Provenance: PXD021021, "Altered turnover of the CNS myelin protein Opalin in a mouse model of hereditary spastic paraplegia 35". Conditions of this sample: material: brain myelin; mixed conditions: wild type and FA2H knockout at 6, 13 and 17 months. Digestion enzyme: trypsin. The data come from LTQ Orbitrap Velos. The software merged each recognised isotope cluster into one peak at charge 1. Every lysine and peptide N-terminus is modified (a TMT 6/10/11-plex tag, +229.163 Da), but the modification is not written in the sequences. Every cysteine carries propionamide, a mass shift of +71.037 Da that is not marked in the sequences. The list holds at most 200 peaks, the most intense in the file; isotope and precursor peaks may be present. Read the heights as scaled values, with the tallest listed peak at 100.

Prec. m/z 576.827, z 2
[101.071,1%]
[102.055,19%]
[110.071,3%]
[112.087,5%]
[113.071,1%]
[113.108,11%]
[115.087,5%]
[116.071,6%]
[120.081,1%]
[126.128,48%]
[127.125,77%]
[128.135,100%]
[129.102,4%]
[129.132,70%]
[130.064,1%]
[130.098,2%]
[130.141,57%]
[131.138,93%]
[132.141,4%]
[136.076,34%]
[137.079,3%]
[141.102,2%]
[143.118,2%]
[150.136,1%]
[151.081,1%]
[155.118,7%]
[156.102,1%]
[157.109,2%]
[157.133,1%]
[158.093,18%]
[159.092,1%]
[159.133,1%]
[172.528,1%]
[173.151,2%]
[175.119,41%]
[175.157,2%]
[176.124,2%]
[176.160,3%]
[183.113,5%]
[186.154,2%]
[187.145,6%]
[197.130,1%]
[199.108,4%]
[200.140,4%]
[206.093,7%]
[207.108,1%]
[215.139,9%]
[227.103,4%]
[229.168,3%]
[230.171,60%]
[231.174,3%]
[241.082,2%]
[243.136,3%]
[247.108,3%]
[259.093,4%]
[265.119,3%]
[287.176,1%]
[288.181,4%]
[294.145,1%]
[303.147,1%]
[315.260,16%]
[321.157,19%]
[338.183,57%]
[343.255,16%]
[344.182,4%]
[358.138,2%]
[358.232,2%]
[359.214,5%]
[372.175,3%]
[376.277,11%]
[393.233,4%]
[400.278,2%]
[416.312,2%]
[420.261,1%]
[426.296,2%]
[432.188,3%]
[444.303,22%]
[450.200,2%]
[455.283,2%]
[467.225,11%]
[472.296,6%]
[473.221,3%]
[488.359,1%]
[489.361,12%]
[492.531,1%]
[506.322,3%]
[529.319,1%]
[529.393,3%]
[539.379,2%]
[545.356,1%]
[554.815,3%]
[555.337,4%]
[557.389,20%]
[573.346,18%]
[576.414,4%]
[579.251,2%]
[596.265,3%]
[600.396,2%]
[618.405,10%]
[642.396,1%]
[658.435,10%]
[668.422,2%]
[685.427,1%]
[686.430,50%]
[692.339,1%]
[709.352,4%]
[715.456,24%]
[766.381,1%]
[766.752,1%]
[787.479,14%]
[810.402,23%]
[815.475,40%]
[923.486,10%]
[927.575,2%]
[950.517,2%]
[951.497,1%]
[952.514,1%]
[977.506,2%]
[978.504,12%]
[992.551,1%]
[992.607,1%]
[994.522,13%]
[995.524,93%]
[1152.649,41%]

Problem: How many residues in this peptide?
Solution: Peptide length = 7 residues.

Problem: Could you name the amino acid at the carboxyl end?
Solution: That is arginine (R).

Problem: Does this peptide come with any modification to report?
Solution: No, nothing to report.

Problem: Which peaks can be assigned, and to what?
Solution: 175.119 y1, 338.183 y2, 467.225 y3, 596.265 y4, 709.352 y5, 810.402 y6, 343.255 b1, 444.303 b2, 557.389 b3, 686.430 b4, 815.475 b5, 157.109 y1-H2O, 158.093 y1-NH3, 321.157 y2-NH3, 450.200 y3-NH3, 426.296 b2-H2O, 539.379 b3-H2O, 668.422 b4-H2O, 315.260 a1, 416.312 a2, 529.393 a3, 658.435 a4, 787.479 a5, 1152.649 precursor, 187.145 int. TL-CO, 197.130 int. TL-H2O, 215.139 int. TL, 241.082 int. EE-H2O, 243.136 int. LE, 259.093 int. EE, 344.182 int. TLE, 372.175 int. LEE, 102.055 imm E, 112.087 imm R-NH3, 136.076 imm Y, 230.171 tag ion, 126.128 reporter, 127.125 reporter, 128.135 reporter, 129.132 reporter, 130.141 reporter, 131.138 reporter, 132.141 reporter isotope, 137.079 imm Y isotope, 176.124 y1 isotope, 231.174 tag ion isotope

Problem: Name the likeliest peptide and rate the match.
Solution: ITLEEYR
Probability correct: 99%

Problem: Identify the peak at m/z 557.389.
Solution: m/z 557.389 is assigned as b3, that is, the first 3 residues (ITL), charge 1+.

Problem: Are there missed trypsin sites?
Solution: Missed cleavages: none.

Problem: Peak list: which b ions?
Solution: b1, b2, b3, b4 and b5.

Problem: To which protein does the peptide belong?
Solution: Calcineurin B homologous protein 3 (Tesc, Q9JKL5), residues 130 to 136.